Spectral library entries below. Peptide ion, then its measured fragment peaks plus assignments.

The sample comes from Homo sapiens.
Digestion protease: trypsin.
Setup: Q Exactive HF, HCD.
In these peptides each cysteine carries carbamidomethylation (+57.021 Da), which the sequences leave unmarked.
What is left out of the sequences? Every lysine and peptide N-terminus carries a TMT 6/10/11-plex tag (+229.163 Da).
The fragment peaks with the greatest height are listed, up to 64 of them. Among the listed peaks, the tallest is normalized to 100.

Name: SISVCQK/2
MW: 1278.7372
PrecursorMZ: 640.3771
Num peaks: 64
110.072 34
116.071 3
120.081 5
133.043 3 imm C(cam)
155.126 3
158.093 4
170.081 7
173.150 10
175.119 6
176.160 2
186.153 11
188.160 6
188.166 3
198.076 7
225.098 2
229.167 2
230.170 100 intact tag
230.177 13
248.181 50
248.187 7
289.096 3
289.207 8 a_1
299.192 3
301.243 3
315.259 3
317.202 24 b_1
329.239 4
333.189 3
343.254 2
376.276 19 y_1
402.291 7 a_2
412.276 2 b_2-H2O
430.286 11 b_2
457.297 8
473.329 2
487.308 4 y_2-NH3
499.308 4 b_3-H2O
504.335 8 y_2
510.247 3
517.319 20 b_3
570.382 4
588.392 6 a_4
598.377 4 b_4-H2O
612.416 6
616.387 10 b_4
664.365 21 y_3
696.346 2
748.423 4 a_5
763.434 7 y_4
776.418 6 b_5
793.444 2
850.466 11 y_5
876.481 2 a_6
904.475 4 b_6
922.488 4
936.439 3
963.550 4 y_6
1050.581 5
1107.610 4
1121.620 6
1122.619 7
1124.565 5
1124.630 5
1125.628 21
How sure: 99%

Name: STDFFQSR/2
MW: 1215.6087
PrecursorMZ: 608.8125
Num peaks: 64
110.072 6
112.087 10 imm R-NH3
115.087 6
116.071 10
120.081 87 imm F
158.092 26 y_1-NH3
165.102 5
173.150 7
175.119 37 y_1
176.160 6
176.166 4
186.153 7
188.160 10
208.257 5
229.167 5
230.170 72 intact tag
230.177 29
245.125 10 y_2-NH3
248.181 5
262.151 8 y_2
267.149 8
276.134 7 internal FQ
289.207 7 a_1
317.202 10 b_1
355.172 6
356.156 6
358.229 4
364.150 4 internal TDF
373.183 7 y_3-NH3
376.275 10
384.297 4
390.210 5 y_3
418.250 6 b_2
446.245 16
461.292 5
471.317 4
473.329 12
532.274 4
533.277 100 b_3
537.278 5 y_4
559.329 7
560.361 6
636.319 5
652.351 12 a_4
658.397 5
667.319 4 y_5-NH3
680.345 58 b_4
684.346 61 y_5
745.429 5
799.373 6 y_6
799.419 15 a_5
827.414 21 b_5
844.440 4
900.422 6 y_7
955.473 5 b_6
987.454 9
1041.465 6
1044.478 7
1058.492 15
1058.652 4
1059.491 22
1059.565 4
1061.500 13
1062.499 15
How sure: 99%

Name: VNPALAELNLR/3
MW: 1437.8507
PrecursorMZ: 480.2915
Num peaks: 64
116.071 3
119.082 5
120.081 8
125.071 8
140.071 4
143.082 3
150.055 4
153.066 6
158.092 4 y_1-NH3
161.092 3
167.082 8
169.097 3
170.092 6
171.076 6
173.150 3
175.119 11 y_1
184.108 3
185.092 5
185.129 5
189.087 3
200.139 5
201.087 5
212.103 17
213.087 46
228.134 7
230.114 8
230.170 32 intact tag
230.177 16
253.082 4
270.109 3
271.177 3 y_2-NH3
281.125 3
288.203 3 y_2
301.244 5 a_1
314.171 4 internal LAE
315.259 10
315.267 5
329.239 13 b_1
343.254 34
343.261 15
385.219 4 y_3-NH3
402.246 4 y_3
414.330 9
415.287 6 a_2
442.280 3
442.324 98
443.282 100 b_2
513.398 7
515.330 14 y_4
540.335 7 b_3
541.394 47
583.377 9 a_4
586.340 4
600.432 4
610.415 30
611.372 20 b_4
628.426 26
644.373 9 y_5
693.452 5
701.479 3
711.463 11
714.399 5
715.410 16 y_6
828.494 13 y_7
How sure: 99%

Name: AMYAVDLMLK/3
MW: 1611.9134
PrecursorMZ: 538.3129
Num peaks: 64
110.072 2
120.081 12
124.112 2
136.076 12 imm Y
141.102 2
143.118 4 internal AV-CO
169.097 2
169.134 12
171.113 3 internal AV
172.116 4
173.129 4
173.150 4
176.160 2
183.113 2
186.153 3
187.108 2 internal VD-CO
188.160 3
201.123 12 internal DL-CO
215.103 9 internal VD
217.137 11
229.118 5 internal DL
230.170 48 intact tag
230.176 4
248.181 3
267.116 2
273.212 11 a_1
286.140 2 internal AVD
287.191 2
299.062 3
301.059 2
301.207 35 b_1
304.365 2
315.260 1
331.254 4
333.678 2
359.249 3 y_1-NH3
376.276 94 y_1
384.296 2
404.253 10 a_2
432.248 54 b_2
471.349 2 y_2-H2O
488.356 2
489.360 93 y_2
499.344 2
515.303 9
567.317 18 a_3
595.311 83 b_3
613.359 2
620.400 35 y_3
638.354 10 a_4
665.343 2
666.348 91 b_4
728.948 4
729.415 2
733.485 6 y_4
737.425 3 a_5
765.417 14 b_5
782.443 2
808.457 4
848.512 5 y_5
879.442 2
880.444 100 b_6
993.528 4 b_7
1298.757 4
How sure: 99%

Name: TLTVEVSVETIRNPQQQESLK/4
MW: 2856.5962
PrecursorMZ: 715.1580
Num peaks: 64
110.072 12
120.081 5
136.076 5
159.113 17 internal VS-CO
169.097 6 internal VS-H2O
173.150 7
176.160 5
187.108 9 internal VS
201.124 6 internal TV
211.108 6 internal VE-H2O
226.119 7 internal PQ
229.118 7 internal VE
230.170 67 intact tag
230.177 8
240.098 8
248.181 9
280.129 10
317.202 10
331.218 17 b_1
376.276 88 y_1
384.296 8
430.286 12
444.302 19 b_2
471.279 6
489.360 41 y_2
501.323 5
527.339 18 b_3-H2O
543.370 6
545.350 51 b_3
576.392 43 y_3
616.423 6 a_4
626.408 14 b_4-H2O
644.418 59 b_4
672.412 8
682.405 6
682.909 11
687.425 6 y_4-H2O
705.434 25 y_4
728.907 10 y_10^2
729.440 6
745.466 10 a_5
756.518 8
757.521 9
773.461 100 b_5
779.456 9 b_12^2
785.450 6 y_11^2
816.463 5 y_5-NH3
833.493 10 y_5
835.973 13 y_12^2
836.475 22 b_13^2
872.529 18 b_6
886.563 7
891.488 5 y_13-H2O^2
891.985 8 y_13-NH3^2
900.495 18 y_13^2
935.538 6
941.551 28 b_7-H2O
949.034 6 b_15^2
959.561 13 b_7
961.550 7 y_6
994.046 8
1186.664 7 y_8
1271.801 7
1274.810 7
How sure: 99%

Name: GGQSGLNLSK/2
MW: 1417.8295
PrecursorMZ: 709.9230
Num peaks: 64
110.072 2
116.126 3
155.126 4
173.150 7
175.156 3
176.160 3
186.153 12
188.160 7
208.543 7
230.170 100 intact tag
230.177 13
248.181 6
259.197 7 a_1
287.191 13 b_1
309.189 3
316.218 6 a_2
331.254 2
344.213 11 b_2
361.239 5
376.276 23 y_1
384.296 3
444.277 16 a_3
455.229 2
463.308 26 y_2
472.272 21 b_3
530.357 4
531.309 9 a_4
559.304 12 b_4
576.392 12 y_3
588.330 5 a_5
616.326 26 b_5
673.407 2 y_4-NH3
674.411 2
690.435 11 y_4
701.415 22 prec-NH3^2
729.410 18 b_6
746.437 3
803.518 3 y_5
815.454 5 a_7
843.452 35 b_7
860.540 7 y_6
928.541 6 a_8
947.573 6 y_7
948.576 6 y_7 M+1
956.537 9 b_8
957.539 10 b_8 M+1
1015.572 2 a_9
1043.570 4 b_9
1044.573 5 b_9 M+1
1061.577 4
1062.584 4
1110.600 2
1132.654 2 y_9
1133.655 2 y_9 M+1
1189.677 5
1190.677 6
1243.696 3
1244.689 3
1246.700 4
1247.697 7
1260.712 4
1261.716 14
1264.719 29
1265.721 33
How sure: 99%